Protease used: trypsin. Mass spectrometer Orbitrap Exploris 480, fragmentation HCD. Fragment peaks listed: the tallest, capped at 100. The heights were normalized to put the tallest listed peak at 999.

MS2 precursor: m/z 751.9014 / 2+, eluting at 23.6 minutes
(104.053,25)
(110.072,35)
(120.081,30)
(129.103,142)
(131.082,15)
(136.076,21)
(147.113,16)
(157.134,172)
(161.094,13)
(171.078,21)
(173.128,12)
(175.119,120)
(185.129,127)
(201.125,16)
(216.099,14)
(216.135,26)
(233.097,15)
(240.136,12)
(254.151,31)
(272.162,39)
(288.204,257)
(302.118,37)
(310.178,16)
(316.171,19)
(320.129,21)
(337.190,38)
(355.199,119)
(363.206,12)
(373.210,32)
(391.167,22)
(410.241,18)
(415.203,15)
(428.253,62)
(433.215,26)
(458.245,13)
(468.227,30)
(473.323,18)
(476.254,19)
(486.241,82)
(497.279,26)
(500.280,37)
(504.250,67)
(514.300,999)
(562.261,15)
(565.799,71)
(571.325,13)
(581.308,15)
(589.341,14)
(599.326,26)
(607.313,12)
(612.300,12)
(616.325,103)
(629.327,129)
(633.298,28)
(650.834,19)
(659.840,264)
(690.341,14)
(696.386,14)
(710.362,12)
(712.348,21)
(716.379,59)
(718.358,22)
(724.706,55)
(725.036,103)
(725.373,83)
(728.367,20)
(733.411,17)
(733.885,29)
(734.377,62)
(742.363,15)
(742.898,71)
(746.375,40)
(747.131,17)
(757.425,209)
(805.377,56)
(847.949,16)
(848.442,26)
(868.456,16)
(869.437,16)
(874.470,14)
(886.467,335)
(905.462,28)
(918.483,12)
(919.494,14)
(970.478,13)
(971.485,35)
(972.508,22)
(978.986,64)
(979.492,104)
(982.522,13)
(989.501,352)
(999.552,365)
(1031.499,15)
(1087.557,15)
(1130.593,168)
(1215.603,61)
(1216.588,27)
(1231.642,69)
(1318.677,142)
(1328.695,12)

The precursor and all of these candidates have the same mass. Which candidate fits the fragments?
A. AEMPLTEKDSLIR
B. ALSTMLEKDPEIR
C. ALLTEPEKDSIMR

Choice B, ALSTMLEKDPEIR. How many b and y ions does each candidate match? 5 for A, 23 for B and 7 for C.

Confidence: firm
Fragment assignments: y1 175.119, y2 288.204, y4 514.300, y5 629.327, y6 757.425, y7 886.467, y8 999.552, y8++ 500.280, y9 1130.593, y9++ 565.799, y10 1231.642, y10++ 616.325, y11 1318.677, y11++ 659.840, y12++ 716.379, b2 185.129, b3 272.162, b4 373.210, b5 504.250, b7 746.375, b8 874.470, b9 989.501, b11 1215.603, y4-NH3 497.279, y5-NH3 612.300, y7-H2O 868.456, y7-NH3 869.437, y8-NH3 982.522, y10-H2O++ 607.313, y11-H2O++ 650.834, b3-H2O 254.151, b4-H2O 355.199, b5-H2O 486.241, b6-H2O 599.326, b7-H2O 728.367, b9-H2O 971.485, a2 157.134, a5 476.254, precursor-H2O++ 742.898, internal-LS-CO 173.128, internal-LS 201.125, internal-TM 233.097, internal-STM-H2O 302.118, internal-STM 320.129, internal-LSTM 433.215, Imm-M 104.053